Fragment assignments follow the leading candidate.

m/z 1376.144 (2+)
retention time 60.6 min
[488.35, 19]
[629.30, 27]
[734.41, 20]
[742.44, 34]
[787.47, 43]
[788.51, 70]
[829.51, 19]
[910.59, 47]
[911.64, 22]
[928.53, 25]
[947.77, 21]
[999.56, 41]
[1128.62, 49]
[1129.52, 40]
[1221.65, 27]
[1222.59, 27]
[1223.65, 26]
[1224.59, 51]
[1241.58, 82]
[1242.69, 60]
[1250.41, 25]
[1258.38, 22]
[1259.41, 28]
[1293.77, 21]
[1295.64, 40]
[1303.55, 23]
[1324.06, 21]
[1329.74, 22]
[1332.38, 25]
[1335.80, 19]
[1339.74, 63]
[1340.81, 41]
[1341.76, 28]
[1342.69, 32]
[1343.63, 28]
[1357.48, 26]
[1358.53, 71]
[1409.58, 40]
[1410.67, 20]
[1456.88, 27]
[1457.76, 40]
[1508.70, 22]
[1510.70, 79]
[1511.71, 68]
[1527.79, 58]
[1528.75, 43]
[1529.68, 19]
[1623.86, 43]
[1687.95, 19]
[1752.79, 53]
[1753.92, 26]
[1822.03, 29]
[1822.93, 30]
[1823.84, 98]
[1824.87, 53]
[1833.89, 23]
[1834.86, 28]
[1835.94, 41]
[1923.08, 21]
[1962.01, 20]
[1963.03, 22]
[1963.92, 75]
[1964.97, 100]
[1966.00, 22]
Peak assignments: 788.51 is y7, 1224.59 is y10 +C[Carbamidomethyl]FE, 1295.64 is y11 +A, 1409.58 is y12 +N, 1510.70 is y13 +T, 1623.86 is y14 +I, 1752.79 is y15 +E, 1823.84 is y16 +A, 1923.08 is y17 +V, 1259.41 is y22++, 629.30 is b5, 742.44 is b6 +L, 829.51 is b7 +S, 928.53 is b8 +V, 999.56 is b9 +A, 1128.62 is b10 +E, 1241.58 is b11 +I, 1342.69 is b12 +T, 1456.88 is b13 +N, 1527.79 is b14 +A, 1687.95 is b15 +C[Carbamidomethyl], 1963.92 is b17 +FE, 488.35 is y4-NH3, 1129.52 is b10 isotope, 1242.69 is b11 isotope, 1343.63 is b12 isotope, 1410.67 is y12 isotope, 1511.71 is y13 isotope, 1528.75 is b14 isotope, 1753.92 is y15 isotope, 1824.87 is y16 isotope, 1964.97 is b17 isotope
Candidate peptides:
- AYHEQLSVAEITNAC[Carbamidomethyl]FEPAN[Deamidated]QMVK (weak)
- AYHEQLSVAEITNAC[Carbamidomethyl]FEPANQ[Deamidated]MVK (very weak)
The fragments leave the site open.
Observed mass: 2750.273 Da

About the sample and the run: Species sampled: Mus musculus. Part of a tissue atlas of mouse protein expression and phosphorylation across nine tissues. These runs hold brain protein expression profiled by GeLC-MS, with 12 gel slices, and testis phosphoproteome profiled by SCX fractionation and IMAC enrichment, with 12 fractions each injected twice. Sample details: run type: fraction series; material: brain; extract: whole proteome, in-gel tryptic digest; fraction: 8. Enzymatic digestion was performed using trypsin. Instrument: LTQ Orbitrap; fragmentation: CID. Fragment tolerance: 0.5 m/z.